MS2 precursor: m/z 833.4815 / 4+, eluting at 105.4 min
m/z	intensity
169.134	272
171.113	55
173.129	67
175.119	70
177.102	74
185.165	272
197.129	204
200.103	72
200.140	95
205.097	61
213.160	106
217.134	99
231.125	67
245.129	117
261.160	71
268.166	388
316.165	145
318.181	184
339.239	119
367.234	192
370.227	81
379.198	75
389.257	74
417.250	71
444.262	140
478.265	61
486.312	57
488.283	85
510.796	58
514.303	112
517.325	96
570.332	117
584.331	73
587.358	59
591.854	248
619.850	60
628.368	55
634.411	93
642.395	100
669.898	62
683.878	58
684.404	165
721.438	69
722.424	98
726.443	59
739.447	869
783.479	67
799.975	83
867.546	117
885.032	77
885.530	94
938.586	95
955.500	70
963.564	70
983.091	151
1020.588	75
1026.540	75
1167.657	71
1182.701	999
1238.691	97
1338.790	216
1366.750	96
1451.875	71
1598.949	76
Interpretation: VLGKHVSLEGFAQPVAVFLGVPFAKPPLGSLR
P(correct): 99%
Close rivals: none in contention
PTMs: none | Molecular formula: C159H252N40O38 | Share of listed intensity explained: 86% | Backbone bonds with an ion: 18 of 31
Explained peaks: 175.119 y1 +R | 642.395 y6 | 739.447 y7 +P | 370.227 y7++ | 867.546 y8 +K | 938.586 y9 +A | 1182.701 y11 +PF | 591.854 y11++ | 1338.790 y13 +GV | 669.898 y13++ | 1451.875 y14 +L | 726.443 y14++ | 1598.949 y15 +F | 799.975 y15++ | 885.032 y17++ +AV | 983.091 y19++ +PV | 213.160 b2 +VL | 634.411 b6 | 721.438 b7 +S | 963.564 b9 +LE | 1020.588 b10 +G | 510.796 b10++ | 1167.657 b11 +F | 584.331 b11++ | 1238.691 b12 +A | 619.850 b12++ | 1366.750 b13 +Q | 683.878 b13++ | 722.424 y7-NH3 | 517.325 b5-H2O | 185.165 a2 | 169.134 PV-CO internal | 171.113 LG internal | 177.102 GF-CO internal | 197.129 PV internal | 200.103 AQ internal | 200.140 AK internal | 205.097 GF internal | 217.134 PF-CO internal | 245.129 PF internal | 261.160 FL internal | 268.166 PVA internal | 316.165 PFA internal | 318.181 AVF internal | 367.234 PVAV internal | 417.250 VAVF internal | 444.262 PFAK internal | 514.303 PVAVF internal | 885.530 y17++ isotope

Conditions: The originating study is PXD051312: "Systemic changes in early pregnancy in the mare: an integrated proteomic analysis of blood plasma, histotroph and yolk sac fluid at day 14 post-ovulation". The sample under study is from Equus caballus. Protein digestion was performed with trypsin. Frag. method: HCD.